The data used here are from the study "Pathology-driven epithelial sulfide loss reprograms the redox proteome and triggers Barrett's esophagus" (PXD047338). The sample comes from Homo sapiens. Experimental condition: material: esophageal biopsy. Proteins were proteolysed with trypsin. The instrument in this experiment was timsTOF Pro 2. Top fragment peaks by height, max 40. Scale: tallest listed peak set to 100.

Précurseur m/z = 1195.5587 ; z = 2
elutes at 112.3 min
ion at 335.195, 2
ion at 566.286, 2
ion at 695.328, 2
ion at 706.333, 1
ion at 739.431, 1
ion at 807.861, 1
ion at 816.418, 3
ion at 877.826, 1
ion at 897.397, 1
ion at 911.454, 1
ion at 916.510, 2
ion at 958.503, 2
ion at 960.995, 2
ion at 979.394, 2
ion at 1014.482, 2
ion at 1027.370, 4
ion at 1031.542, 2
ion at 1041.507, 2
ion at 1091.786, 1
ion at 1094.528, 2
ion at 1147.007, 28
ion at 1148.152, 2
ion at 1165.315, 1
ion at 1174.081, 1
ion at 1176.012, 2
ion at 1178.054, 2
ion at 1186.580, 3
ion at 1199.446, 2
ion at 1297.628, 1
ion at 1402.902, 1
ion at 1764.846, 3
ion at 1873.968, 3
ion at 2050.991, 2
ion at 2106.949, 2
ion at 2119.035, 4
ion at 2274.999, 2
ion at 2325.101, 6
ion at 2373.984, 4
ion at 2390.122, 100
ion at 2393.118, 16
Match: LKAEDFIVDVINM(+15.99)DYGM(+15.99)QEK (about even, 60%)
Neutral mass: 2389.103 Da
Fragment annotation: 911.454 (b16-H2O++), 916.510 (b8), 1031.542 (b9), 1186.580 (parent-H2O++), 1764.846 (b15-H2O), 2050.991 (b18-CH4SO), 2390.122 (parent)